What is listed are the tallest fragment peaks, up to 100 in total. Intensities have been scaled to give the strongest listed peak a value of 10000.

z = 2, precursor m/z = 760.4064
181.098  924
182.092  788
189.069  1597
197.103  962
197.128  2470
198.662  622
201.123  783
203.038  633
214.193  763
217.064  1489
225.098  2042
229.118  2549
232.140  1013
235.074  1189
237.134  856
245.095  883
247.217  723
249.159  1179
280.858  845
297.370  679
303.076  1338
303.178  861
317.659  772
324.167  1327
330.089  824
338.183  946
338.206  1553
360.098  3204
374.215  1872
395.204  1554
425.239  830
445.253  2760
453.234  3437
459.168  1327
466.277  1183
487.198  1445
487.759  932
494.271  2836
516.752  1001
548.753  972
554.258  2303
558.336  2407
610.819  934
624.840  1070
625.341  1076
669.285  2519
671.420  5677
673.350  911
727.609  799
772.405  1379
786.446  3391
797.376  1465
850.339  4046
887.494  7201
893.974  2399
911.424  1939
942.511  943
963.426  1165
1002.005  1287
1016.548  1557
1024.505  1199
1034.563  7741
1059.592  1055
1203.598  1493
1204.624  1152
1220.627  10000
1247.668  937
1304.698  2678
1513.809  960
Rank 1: IPHPILTDEDLEK (85%) / none of these (15%)
Calculated mass: 1518.7930 Da | Bond coverage: 4 of 12 | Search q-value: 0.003
Marked peaks: 445.253 (b4); 558.336 (b5); 671.420 (b6); 887.494 (b8)

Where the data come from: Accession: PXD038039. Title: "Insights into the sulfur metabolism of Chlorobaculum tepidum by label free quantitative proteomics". Sample species: Chlorobaculum tepidum TLS. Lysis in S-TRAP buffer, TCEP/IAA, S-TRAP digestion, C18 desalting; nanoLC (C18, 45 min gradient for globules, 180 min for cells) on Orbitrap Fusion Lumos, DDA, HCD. Sample conditions: material: whole cell lysate; time: 40 hours post incubation. Digestion enzyme: trypsin. The spectra were recorded with HCD fragmentation.